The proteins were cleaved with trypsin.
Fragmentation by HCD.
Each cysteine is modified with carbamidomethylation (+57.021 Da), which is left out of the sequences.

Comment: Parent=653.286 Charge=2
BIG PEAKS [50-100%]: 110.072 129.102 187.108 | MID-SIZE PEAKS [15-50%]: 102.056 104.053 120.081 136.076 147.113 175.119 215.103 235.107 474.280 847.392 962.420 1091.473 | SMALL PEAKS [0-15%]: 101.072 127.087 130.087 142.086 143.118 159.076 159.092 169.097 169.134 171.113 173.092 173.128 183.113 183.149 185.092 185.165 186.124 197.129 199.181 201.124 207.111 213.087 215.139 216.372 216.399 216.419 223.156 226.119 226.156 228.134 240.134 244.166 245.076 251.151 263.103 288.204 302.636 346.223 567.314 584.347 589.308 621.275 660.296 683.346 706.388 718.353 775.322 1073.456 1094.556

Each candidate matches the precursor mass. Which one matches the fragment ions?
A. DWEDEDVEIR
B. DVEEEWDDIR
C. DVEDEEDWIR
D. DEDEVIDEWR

C
Matched fragment ions of the b and y series: 2 for A, 5 for B, 9 for C and 3 for D.

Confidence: near certain, 99%
Ions assigned: 102.056 -> E immonium; 159.092 -> W immonium; 175.119 -> y1; 187.108 -> a2; 215.103 -> b2; 288.204 -> y2; 474.280 -> y3; 589.308 -> y4; 718.353 -> y5; 847.392 -> y6; 962.420 -> y7; 1073.456 -> y8-H2O; 1091.473 -> y8